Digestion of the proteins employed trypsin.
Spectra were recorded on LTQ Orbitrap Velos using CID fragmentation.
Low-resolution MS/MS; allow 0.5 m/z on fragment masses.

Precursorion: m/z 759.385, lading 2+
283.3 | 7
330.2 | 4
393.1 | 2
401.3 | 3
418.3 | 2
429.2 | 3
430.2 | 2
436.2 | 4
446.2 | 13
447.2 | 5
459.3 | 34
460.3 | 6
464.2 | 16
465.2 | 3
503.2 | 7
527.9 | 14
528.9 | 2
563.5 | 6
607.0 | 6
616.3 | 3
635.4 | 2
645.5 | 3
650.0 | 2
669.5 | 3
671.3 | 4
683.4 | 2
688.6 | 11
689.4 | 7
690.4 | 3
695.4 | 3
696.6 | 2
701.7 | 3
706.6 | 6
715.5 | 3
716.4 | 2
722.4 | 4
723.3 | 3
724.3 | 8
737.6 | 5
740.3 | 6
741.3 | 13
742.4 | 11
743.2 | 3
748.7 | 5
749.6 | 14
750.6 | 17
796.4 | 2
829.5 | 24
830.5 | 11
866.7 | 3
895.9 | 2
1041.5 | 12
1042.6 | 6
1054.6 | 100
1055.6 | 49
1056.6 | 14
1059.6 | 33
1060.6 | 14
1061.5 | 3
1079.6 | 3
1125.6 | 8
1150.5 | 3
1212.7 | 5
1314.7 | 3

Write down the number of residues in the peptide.
The peptide has 16 residues.

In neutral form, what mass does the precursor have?
Applying (m/z − 1.00728) × 2 yields 1516.755 Da.

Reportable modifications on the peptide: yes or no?
No modifications to list.

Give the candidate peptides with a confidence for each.
AAYSAPQPSSVPSAGK
Estimated probability: 99%

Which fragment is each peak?
1054.6 y11
1055.6 y11 M+1
459.3 y5
1059.6 b11
829.5 y9
750.6 prec-H2O++
464.2 b5
1060.6 b11 M+1
527.9 y11++
446.2 b5-H2O
1041.5 b11-H2O
688.6 y14++
830.5 y9 M+1
1125.6 y12
689.4 b7
607.0 y13++
460.3 y5 M+1
563.5 y12++
1212.7 y13
436.2 a5
671.3 b7-H2O
1314.7 b14
465.2 b5 M+1
690.4 b7 M+1
645.5 y7
393.1 b4

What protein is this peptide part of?
Dihydrolipoamide acetyltransferase component of pyruvate dehydrogenase complex (LINF_050006700, A0A6L0WHQ2), residues 152 to 167.

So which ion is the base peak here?
m/z 1054.6: y11, the last 11 residues (PQPSSVPSAGK), charge 1+.

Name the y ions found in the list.
y5, y7, y9, y11, y12, y13 and y14.

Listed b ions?
b4, b5, b7, b11 and b14.